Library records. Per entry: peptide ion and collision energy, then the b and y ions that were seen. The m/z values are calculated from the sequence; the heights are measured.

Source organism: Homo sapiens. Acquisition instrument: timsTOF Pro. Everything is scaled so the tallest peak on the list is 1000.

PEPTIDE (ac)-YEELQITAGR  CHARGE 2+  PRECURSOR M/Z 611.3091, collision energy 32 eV
[335.124]=686 b2
[464.166]=406 b3
[517.309]=1000 y5
[577.250]=354 b4
[645.368]=286 y6
[705.309]=503 b5
[758.452]=366 y7
[818.393]=274 b6
[887.495]=491 y8

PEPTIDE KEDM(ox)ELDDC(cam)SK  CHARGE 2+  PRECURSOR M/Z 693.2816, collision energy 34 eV
[394.175]=1000 y3
[509.202]=314 y4
[649.250]=157 b5
[762.334]=552 b6
[866.356]=327 y7
[1128.418]=266 y9
[1257.461]=431 y10

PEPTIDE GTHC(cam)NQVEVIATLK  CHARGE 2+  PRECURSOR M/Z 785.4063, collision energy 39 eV
[296.135]=524 b3
[361.245]=750 y3
[432.282]=411 y4
[545.366]=984 y5
[570.209]=750 b5
[644.434]=758 y6
[698.267]=500 b6
[773.477]=266 y7
[797.336]=831 b7
[872.545]=936 y8
[926.378]=508 b8
[1000.604]=589 y9
[1025.447]=1000 b9
[1114.647]=758 y10
[1138.531]=234 b10
[1209.568]=444 b11
[1274.677]=653 y11
[1310.616]=331 b12

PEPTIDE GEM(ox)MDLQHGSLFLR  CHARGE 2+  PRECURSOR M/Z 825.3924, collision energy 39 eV
[435.271]=404 y3
[465.147]=500 b4
[635.388]=801 y5
[692.409]=1000 y6
[693.258]=618 b6
[821.317]=537 b7
[829.468]=412 y7
[957.526]=323 y8
[958.376]=529 b8
[1070.611]=838 y9
[1215.513]=427 b11

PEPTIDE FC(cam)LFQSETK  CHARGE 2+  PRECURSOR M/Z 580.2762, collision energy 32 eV
[248.160]=531 y2
[308.106]=403 b2
[421.190]=277 b3
[464.235]=236 y4
[592.294]=371 y5
[696.317]=79 b5
[739.362]=1000 y6
[852.446]=771 y7
[1012.477]=450 y8

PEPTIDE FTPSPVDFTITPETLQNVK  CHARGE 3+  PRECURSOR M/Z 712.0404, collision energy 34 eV
[346.176]=875 b3
[464.759]=911 y8 2+
[515.282]=946 y9 2+
[530.261]=732 b5
[601.367]=929 y5
[702.414]=821 y6
[744.356]=196 b7
[831.457]=634 y7
[891.425]=455 b8
[928.510]=1000 y8
[943.499]=956 y17 2+
[1029.557]=696 y9

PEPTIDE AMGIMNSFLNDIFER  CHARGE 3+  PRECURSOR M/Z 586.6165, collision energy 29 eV
[260.106]=1000 b3
[397.196]=646 y6 2+
[451.230]=874 y3
[564.314]=728 y4
[679.341]=588 y5
[705.306]=456 b7
[793.384]=551 y6

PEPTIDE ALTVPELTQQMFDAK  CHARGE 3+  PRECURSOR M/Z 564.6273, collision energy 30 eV
[286.176]=449 b3
[385.245]=644 b4
[434.205]=1000 y7 2+
[480.245]=661 y4
[611.286]=788 y5
[611.340]=661 b6
[654.319]=941 y11 2+
[739.344]=687 y6
[968.451]=500 y8
[1081.535]=491 y9
[1210.577]=746 y10

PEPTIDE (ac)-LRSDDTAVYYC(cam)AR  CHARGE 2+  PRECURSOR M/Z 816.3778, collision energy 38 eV
[569.250]=861 y4
[732.313]=1000 y5
[831.382]=748 y6
[902.419]=739 y7
[1003.467]=739 y8
[1118.494]=452 y9

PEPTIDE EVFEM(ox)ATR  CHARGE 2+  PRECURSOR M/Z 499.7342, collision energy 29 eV
[229.118]=485 b2
[276.167]=583 y2
[347.204]=543 y3
[494.239]=1000 y4
[623.282]=626 y5
[770.350]=757 y6
[869.419]=413 y7

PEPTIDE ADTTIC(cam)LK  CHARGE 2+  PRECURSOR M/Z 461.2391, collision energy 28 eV
[260.197]=821 y2
[420.228]=1000 y3
[533.312]=625 y4
[634.359]=723 y5
[735.407]=509 y6
[850.434]=688 y7